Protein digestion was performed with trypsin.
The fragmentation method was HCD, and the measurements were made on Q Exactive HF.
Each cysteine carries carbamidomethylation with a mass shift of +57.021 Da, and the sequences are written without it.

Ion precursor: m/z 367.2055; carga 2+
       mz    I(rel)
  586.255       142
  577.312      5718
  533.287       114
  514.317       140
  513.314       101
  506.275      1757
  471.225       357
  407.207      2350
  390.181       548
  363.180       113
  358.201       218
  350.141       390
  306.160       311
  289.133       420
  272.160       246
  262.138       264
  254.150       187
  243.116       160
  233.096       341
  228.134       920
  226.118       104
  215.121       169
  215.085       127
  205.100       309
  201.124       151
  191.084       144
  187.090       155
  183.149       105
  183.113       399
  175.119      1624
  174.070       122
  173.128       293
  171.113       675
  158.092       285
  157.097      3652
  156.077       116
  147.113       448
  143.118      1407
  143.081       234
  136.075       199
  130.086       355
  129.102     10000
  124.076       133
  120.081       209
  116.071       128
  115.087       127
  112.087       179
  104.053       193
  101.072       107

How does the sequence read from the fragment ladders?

From precursor m/z 367.2055 and charge 2+, the neutral mass comes to 732.396 Da.

Take water plus a proton (19.018) as the start and read the y series from the C-terminus:
y1 175.119: +156.101 = R
y2 306.160: +131.041 = M
y3 407.207: +101.047 = T
y4 506.275: +99.068 = V
y5 577.312: +71.037 = A
Taking the last y ion from MH+ leaves 156.09 = a mass that would fit R, or G + V

b ladder from the N-terminus, baseline proton = 1.007:
b(n) 157.097: +156.090 = a mass that would fit R, or G + V
b(n) 228.134: +71.037 = A

Partial sequence: <gap 156.090>AVTMR.

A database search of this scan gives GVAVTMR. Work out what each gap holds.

Gap 156.090 -> GV (156.090)
Its calculated mass is 732.395 Da, and the precursor gives 732.396.

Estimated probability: 0.99
Fragment annotation: y1 175.119, y2 306.160, y3 407.207, y4 506.275, y5 577.312, b2 157.097, b3 228.134, y1-17 158.092, y2-17 289.133, y3-17 390.181, a2 129.102, precursor-18^2+ 358.201, internal VA-28 143.118, internal VA 171.113, internal VT-28 173.128, internal VT-18 183.113, internal VT 201.124, internal TM-28 205.100, internal TM-18 215.085, internal TM 233.096, internal AVT-18 254.150, internal AVT 272.160, imm(M) 104.053, imm(R-17) 112.087